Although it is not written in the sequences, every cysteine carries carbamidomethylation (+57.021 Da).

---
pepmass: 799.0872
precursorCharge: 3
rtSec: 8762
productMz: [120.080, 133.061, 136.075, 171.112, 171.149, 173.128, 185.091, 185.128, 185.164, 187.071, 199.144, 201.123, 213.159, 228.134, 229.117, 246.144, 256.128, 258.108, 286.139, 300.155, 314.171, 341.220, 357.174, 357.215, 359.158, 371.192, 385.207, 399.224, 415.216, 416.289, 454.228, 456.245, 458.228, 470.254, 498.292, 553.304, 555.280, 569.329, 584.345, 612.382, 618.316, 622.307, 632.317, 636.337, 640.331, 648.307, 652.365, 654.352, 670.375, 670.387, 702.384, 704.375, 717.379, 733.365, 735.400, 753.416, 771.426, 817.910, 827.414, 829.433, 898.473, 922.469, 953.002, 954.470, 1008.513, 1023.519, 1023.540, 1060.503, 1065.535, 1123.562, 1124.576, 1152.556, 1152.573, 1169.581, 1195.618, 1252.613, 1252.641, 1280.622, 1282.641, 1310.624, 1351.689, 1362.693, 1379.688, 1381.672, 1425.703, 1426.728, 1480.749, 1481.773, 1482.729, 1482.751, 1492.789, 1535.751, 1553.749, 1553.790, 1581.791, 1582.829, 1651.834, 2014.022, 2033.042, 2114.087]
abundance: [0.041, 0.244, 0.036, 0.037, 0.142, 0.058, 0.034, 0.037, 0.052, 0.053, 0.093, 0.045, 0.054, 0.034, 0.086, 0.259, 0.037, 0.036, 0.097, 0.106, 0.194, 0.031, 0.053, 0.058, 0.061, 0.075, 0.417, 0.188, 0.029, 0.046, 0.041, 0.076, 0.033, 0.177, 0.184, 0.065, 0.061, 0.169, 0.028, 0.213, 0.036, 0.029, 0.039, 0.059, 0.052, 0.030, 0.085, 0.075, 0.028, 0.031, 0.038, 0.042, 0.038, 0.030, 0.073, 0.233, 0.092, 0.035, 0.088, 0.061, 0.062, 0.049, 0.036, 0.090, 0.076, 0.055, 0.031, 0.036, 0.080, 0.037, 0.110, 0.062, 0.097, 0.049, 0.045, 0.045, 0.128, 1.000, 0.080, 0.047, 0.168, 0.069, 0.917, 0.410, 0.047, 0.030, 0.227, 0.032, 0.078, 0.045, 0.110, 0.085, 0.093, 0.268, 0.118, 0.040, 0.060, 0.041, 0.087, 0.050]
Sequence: VVDAIATTPTGAQDRPVTEQVIN (prob. 0.90)
Formula: C102H171N29O37
Monoisotopic mass: 2394.2391 Da
Precursor mass error: +0.3 ppm
Bond coverage: 10 of 22
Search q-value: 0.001
Protein: Peptidyl-prolyl cis-trans isomerase (APY09_03105, A0A0V8RZD3)
Location: 145-167
Organism: Schaalia odontolytica
Precursor neutral mass: 2394.240 Da
Cleavage: one end was not made by the enzyme
Order not fixed by the main ion series: P9-T10, G11-V21
What each peak is: y1 133.06, a2 171.15, b2 199.14, y2-H2O 228.13, y2-NH3 229.12, y2 246.14, int. PTG 256.13, int. VDA 286.14, int. DAI 300.16, b3 314.17, int. QVI 341.22, int. EQV 357.17, a4 357.22, int. TEQ 359.16, int. DAIA 371.19, b4 385.21, int. VDAI 399.22, y4-NH3 456.25, int. VTEQ 458.23, b5 498.29, int. PVTEQ 555.28, b6 569.33, b7-H2O 652.37, b7 670.38, b8-H2O 753.42, b8 771.43, y12-H2O 1351.69, y13 1426.73, b20-H2O 2033.04

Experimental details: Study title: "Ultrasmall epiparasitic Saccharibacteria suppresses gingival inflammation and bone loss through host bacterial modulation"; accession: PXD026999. Derived from Schaalia odontolytica. The study asks how association with the ultrasmall epibiont Saccharibacteria (TM7) changes its host bacterium Schaalia odontolytica XH001 and its ability to induce periodontal inflammation. Cell wall proteomes of XH001 cultures with and without the TM7 epibiont (5 biological replicates each) were compared by nanoLC-MS/MS. Recorded for this sample: material: cell wall; medium: brain heart infusion (BHI) broth; time: 24 h growth; extract: mutanolysin-released cell wall proteins. The digesting enzyme was trypsin. The spectra were recorded on Orbitrap Fusion.